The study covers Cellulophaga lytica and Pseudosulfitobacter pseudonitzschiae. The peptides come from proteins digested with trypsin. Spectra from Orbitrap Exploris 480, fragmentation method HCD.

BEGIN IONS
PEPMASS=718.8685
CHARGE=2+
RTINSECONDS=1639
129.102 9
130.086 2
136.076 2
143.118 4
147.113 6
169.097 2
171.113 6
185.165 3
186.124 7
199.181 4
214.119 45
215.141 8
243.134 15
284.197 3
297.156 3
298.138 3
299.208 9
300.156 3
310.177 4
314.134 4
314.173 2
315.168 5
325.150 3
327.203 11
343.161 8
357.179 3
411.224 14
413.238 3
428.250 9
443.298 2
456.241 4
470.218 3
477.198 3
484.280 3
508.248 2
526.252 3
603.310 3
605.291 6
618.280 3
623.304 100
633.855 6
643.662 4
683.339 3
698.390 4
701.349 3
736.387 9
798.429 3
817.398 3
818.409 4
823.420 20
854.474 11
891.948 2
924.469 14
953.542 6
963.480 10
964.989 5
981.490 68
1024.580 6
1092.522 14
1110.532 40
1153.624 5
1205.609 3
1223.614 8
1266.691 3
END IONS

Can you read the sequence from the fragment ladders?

From precursor m/z 718.8685 and charge 2+, the neutral mass comes to 1435.722 Da.

The y-ion series, read from the C-terminus, with a start of 19.018 (water plus a proton):
y1 147.113: +128.095 = K
y2 310.177: +163.064 = Y
y3 411.224: +101.047 = T
y4 526.252: +115.028 = D
y5 623.304: +97.052 = P
y6 736.387: +113.083 = L/I
y7 823.420: +87.033 = S
y8 924.469: +101.049 = T
y9 981.490: +57.021 = G
y10 1110.532: +129.042 = E
y11 1223.614: +113.082 = L/I
Beyond the last y ion, up to the whole peptide (MH+): 213.12 = a gap that could be G + R, or N + V

b fragments, read from the N-terminus, starting with one proton (1.007):
b? 214.119: +213.112 = a gap that could be G + R, or N + V
b? 327.203: +113.084 = L/I
b? 456.241: +129.038 = E
b? 701.349: +245.108 = a gap, left open

These singly charged ions give only part of the sequence: [213.112]LEGTSLPDTYK. Each L may be isoleucine.

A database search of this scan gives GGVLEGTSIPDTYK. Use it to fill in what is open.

GGV weighs 213.111, for the gap of 213.112.
Its calculated mass is 1435.719 Da, and the precursor gives 1435.722.

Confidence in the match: 0.99
Fragment annotation: {"623.304": "y5", "981.490": "y9", "214.119": "b3", "1110.532": "y10", "823.420": "y7", "243.134": "internal LE", "924.469": "y8", "411.224": "y3", "1092.522": "y10-H2O", "327.203": "b4", "963.480": "y9-H2O", "428.250": "a5", "299.208": "a4", "736.387": "y6", "129.102": "y1-H2O", "1223.614": "y11", "215.141": "internal LE-CO", "186.124": "a3", "605.291": "y5-H2O", "147.113": "y1", "310.177": "y2", "314.134": "internal PDT", "456.241": "b5", "603.310": "y11-H2O++", "300.156": "internal LEG", "683.339": "b8-H2O", "1205.609": "y11-H2O", "526.252": "y4", "701.349": "b8", "477.198": "internal PDTY", "130.086": "y1-NH3", "136.076": "Y immonium"}
Likely interfering peptide: AVLEAVGVHDVLSK (2+, m/z 718.91): b2 171.113, b3 284.197, b4 413.238, b5 484.280, y8 854.474, y9 953.542, y10 1024.580, y11 1153.624